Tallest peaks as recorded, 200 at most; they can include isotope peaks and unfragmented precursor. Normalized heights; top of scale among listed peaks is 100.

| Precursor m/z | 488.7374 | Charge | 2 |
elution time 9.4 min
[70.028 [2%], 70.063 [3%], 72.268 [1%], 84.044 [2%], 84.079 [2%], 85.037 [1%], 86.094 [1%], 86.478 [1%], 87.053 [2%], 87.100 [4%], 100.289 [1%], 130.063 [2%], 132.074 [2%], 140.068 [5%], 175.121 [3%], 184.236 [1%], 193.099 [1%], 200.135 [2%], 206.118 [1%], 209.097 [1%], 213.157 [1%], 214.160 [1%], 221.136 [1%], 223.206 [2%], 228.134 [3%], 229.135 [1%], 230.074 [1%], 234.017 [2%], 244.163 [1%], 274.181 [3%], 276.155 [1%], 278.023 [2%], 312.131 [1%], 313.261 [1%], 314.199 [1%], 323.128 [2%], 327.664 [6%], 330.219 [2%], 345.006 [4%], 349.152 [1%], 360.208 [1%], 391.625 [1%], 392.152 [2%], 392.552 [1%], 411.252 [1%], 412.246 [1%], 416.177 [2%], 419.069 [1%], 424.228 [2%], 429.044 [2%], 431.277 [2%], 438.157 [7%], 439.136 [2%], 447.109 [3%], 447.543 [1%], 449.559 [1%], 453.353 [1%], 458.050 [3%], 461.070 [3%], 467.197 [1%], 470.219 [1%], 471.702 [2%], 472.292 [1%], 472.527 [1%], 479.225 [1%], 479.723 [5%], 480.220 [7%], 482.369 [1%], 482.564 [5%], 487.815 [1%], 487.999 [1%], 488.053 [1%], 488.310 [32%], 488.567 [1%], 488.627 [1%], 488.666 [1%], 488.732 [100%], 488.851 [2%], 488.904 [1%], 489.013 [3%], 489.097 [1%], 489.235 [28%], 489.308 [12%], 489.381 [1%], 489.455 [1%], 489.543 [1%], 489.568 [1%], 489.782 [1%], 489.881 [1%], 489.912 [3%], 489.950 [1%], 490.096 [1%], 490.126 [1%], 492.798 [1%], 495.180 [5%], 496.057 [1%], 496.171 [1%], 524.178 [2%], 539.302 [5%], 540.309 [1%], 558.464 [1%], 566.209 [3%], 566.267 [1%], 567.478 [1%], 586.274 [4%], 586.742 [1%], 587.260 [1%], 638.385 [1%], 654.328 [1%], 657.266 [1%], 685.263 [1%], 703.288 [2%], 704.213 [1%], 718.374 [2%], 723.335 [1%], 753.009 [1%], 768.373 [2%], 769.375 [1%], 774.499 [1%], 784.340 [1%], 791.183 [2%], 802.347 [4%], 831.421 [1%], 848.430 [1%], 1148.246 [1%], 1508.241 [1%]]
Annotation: [(488.73, "parent 2+"), (480.22, "parent-NH3 2+"), (438.16, "b4"), (327.66, "y6 2+"), (495.18, "b5"), (539.30, "y5"), (479.72, "parent-H2O 2+"), (802.35, "b8"), (274.18, "y2"), (175.12, "y1"), (70.06, "imm P"), (566.21, "b6"), (323.13, "b3"), (768.37, "y7"), (703.29, "b7"), (84.04, "a1"), (784.34, "b8-H2O"), (769.38, "y7 isotope"), (654.33, "y6"), (685.26, "b7-H2O"), (540.31, "y5 isotope"), (411.25, "y3")]
Potential peptides:
1. [Gln->pyro-Glu]-QPNDGAHVR | 90%
PTMs: cyclisation to pyroglutamate on the N-terminus; Formula: C40H61N15O14; Theoretical neutral mass: 975.4522 Da; Precursor mass error: +8.2 ppm; Bonds covered: 7 of 8; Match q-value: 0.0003

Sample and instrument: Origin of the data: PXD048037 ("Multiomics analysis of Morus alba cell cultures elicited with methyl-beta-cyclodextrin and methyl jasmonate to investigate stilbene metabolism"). The sample analysed here came from Morus alba. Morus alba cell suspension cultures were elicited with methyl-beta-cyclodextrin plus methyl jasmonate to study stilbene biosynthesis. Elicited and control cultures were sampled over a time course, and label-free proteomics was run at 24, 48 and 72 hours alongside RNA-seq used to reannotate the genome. The sample: material: suspension culture cells; extract: total protein, phenol extraction, tryptic digest. The digest was prepared with trypsin. Spectra were recorded on 6550 iFunnel Q-TOF LC/MS using CID fragmentation.